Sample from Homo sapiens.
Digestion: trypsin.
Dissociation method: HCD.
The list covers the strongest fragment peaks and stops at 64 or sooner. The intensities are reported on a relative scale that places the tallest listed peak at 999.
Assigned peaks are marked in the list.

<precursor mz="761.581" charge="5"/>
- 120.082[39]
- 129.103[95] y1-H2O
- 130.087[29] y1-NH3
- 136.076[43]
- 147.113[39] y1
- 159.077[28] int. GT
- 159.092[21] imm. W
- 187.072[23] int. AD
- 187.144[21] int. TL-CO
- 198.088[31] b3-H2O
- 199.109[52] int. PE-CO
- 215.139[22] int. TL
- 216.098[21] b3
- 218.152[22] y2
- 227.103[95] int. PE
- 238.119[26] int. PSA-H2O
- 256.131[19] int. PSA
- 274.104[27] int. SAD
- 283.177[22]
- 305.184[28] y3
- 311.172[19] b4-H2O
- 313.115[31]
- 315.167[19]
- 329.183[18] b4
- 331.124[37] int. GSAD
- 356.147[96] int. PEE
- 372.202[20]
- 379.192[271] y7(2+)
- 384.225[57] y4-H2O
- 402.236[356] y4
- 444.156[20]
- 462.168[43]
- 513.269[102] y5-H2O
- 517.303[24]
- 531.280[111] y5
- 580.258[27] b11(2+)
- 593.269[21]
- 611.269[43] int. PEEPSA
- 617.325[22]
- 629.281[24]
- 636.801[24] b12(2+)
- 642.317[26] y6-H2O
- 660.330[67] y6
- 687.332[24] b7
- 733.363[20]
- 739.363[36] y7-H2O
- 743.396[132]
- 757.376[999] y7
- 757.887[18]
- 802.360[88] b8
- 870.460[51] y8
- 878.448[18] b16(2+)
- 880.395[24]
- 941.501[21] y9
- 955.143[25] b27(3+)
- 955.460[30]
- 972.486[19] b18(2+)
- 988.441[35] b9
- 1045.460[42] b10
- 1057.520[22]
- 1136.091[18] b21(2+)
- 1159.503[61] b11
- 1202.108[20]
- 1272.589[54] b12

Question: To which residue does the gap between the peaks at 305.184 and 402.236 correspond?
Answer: That is a gap of 97.052, so it matches proline (P) (residue mass 97.053).

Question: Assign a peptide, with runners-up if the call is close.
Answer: GGTLKDDDWGNIKIKNGMTLLMMGSADALPEEPSAK (high, 99%)

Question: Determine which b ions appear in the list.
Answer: b3, b4, b7, b8, b9, b10, b11, b12, b16, b18, b21 and b27.